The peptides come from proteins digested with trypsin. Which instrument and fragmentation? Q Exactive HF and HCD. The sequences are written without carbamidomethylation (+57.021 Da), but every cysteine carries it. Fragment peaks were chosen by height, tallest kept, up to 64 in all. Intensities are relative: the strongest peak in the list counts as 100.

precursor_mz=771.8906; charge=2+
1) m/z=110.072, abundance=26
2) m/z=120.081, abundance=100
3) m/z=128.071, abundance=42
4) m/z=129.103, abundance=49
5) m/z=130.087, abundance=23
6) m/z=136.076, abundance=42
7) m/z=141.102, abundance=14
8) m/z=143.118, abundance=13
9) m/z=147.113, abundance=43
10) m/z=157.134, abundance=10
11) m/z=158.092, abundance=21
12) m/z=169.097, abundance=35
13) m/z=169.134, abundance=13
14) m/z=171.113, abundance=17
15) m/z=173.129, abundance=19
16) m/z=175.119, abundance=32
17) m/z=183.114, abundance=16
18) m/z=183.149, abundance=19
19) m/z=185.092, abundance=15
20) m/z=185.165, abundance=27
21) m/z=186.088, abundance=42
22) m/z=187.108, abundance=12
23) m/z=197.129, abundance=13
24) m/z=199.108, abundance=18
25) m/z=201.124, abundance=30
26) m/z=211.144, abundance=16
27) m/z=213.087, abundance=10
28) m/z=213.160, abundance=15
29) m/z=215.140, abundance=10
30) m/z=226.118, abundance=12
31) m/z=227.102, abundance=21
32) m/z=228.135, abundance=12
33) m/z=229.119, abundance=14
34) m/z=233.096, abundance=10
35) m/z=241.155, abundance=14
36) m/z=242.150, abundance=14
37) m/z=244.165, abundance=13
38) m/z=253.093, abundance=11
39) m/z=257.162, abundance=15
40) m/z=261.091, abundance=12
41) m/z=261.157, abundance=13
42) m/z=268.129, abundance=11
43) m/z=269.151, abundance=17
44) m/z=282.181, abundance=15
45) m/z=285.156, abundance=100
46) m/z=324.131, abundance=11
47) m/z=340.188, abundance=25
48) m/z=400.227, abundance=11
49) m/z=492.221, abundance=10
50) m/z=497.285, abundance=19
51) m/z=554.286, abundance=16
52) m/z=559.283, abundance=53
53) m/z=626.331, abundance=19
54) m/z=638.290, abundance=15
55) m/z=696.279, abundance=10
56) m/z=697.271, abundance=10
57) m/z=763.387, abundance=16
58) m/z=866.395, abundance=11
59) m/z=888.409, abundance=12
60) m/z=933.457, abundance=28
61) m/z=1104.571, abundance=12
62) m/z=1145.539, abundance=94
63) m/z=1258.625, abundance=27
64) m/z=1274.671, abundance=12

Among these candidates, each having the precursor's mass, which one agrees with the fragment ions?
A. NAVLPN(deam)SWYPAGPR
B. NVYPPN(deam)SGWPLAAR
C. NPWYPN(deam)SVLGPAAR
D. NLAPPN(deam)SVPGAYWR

Answer: A (NAVLPN(deam)SWYPAGPR). Matched fragment ions of the b and y series: 8 for A, 1 for B, 1 for C and 2 for D.

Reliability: high
Assignments: 136.076 immonium Y; 158.092 a2; 175.119 y1; 186.088 b2; 226.118 internal PAG; 257.162 a3; 268.129 b3-NH3; 285.156 b3; 400.227 y4; 497.285 y5; 933.457 y8; 1145.539 y10; 1258.625 y11